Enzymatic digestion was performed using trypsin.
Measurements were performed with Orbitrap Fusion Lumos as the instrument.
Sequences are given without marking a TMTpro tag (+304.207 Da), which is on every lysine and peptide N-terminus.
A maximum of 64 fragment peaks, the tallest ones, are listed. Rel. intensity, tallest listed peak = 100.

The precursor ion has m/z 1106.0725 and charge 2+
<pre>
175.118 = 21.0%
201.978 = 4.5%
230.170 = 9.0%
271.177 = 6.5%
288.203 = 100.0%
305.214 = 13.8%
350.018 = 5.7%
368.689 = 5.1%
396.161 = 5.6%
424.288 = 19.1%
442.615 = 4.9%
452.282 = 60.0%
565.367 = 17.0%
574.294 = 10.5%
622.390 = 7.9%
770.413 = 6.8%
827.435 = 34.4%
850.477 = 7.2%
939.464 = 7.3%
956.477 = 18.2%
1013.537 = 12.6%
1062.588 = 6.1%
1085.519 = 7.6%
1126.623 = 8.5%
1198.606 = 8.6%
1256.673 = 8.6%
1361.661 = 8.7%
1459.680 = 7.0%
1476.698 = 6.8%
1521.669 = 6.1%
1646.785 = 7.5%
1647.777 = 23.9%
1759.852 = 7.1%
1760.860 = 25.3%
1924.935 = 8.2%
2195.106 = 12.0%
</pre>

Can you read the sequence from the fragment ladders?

Precursor m/z = 1106.0725, charge = 2+, neutral mass = 2210.130 Da.

The y ions, taken from the C-terminus, build up from water plus a proton (19.018):
y1 175.118: +156.100 = R
y2 288.203: +113.085 = L/I
y? 574.294: +286.091 = residues not identified by this step
y? 770.413: +196.119 = a gap that fits P + V (order open)
y? 827.435: +57.022 = G
y? 956.477: +129.042 = E
y? 1085.519: +129.042 = E
y? 1198.606: +113.087 = L/I
y? 1361.661: +163.055 = Y
y? 1646.785: +285.124 = a gap that fits E + R (order open)
y? 1759.852: +113.067 = L/I
From the last y ion to the whole peptide (MH+): 451.29 = F with the terminal +304.21

For the b series, read from the N-terminus and start from a proton (1.007):
b1 452.282: +451.275 = F with the terminal +304.21
b2 565.367: +113.085 = L/I
b3 622.390: +57.023 = G
b5 850.477: +228.087 = a gap that fits M + P, or N + N (order open)
b6 1013.537: +163.060 = Y
b7 1126.623: +113.086 = L/I

These singly charged ions give only part of the sequence: FLG[228.087 Da]YLEEG[196.119 Da][286.091 Da]LR. Any L could be I.

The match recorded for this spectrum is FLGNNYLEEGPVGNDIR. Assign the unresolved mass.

- NN: calculated 228.086, observed 228.087
- PV: calculated 196.121, observed 196.119
- GND: calculated 286.091, observed 286.091
Total: 2210.129 Da calculated, 2210.130 Da from the precursor.

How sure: 99%
Assignments:
175.118	y1 +R
288.203	y2 +I
574.294	y5 +GND
770.413	y7 +PV
827.435	y8 +G
956.477	y9 +E
1085.519	y10 +E
1198.606	y11 +L
1361.661	y12 +Y
1646.785	y15 +GNN
1759.852	y16 +L
452.282	b1 +F
565.367	b2 +L
622.390	b3 +G
850.477	b5 +NN
1013.537	b6 +Y
1126.623	b7 +L
271.177	y2-17
939.464	y9-17
424.288	a1
305.214	intact tag